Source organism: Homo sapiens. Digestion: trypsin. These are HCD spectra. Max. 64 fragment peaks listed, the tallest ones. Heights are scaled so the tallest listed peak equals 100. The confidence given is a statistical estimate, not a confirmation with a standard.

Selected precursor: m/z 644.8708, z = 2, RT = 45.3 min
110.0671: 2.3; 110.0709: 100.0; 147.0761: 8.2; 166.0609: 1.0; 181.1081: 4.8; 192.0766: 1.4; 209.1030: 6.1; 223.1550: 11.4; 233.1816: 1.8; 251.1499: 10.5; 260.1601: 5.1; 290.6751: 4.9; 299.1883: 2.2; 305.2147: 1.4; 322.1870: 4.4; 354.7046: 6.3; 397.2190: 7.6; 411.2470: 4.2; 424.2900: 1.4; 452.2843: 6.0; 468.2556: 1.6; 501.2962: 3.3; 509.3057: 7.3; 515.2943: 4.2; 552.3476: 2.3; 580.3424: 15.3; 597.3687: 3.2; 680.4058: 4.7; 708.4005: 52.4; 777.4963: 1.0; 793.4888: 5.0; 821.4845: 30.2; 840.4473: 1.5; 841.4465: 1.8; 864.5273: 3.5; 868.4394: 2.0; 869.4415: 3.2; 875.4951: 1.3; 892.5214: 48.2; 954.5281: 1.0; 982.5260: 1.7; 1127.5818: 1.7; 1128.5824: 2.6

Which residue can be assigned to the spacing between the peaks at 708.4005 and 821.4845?
Peak-to-peak difference 113.0840; matches leucine or isoleucine (L/I), residue mass 113.0841.

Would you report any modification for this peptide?
Reportable modification: yes; a TMTpro tag on the N-terminus.

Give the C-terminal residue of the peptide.
The residue is glutamine (Q).

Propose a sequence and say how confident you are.
[+304.2071]-FGAQLAHIQ
Confidence in the match: 99%

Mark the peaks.
147.0761: y1 +Q, 260.1601: y2 +I, 397.2190: y3 +H, 468.2556: y4 +A, 452.2843: b1 +[+304.2071]-F, 509.3057: b2 +G, 580.3424: b3 +A, 708.4005: b4 +Q, 821.4845: b5 +L, 892.5214: b6 +A, 515.2943: b7^2 +H, 875.4951: b6-NH3, 424.2900: a1, 552.3476: a3, 680.4058: a4, 793.4888: a5, 864.5273: a6, 181.1081: AH-CO internal, 209.1030: AH internal, 223.1550: HI-CO internal, 251.1499: HI internal, 322.1870: LAH internal, 110.0709: immonium H, 305.2147: intact tag

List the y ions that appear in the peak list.
y1, y2, y3 and y4.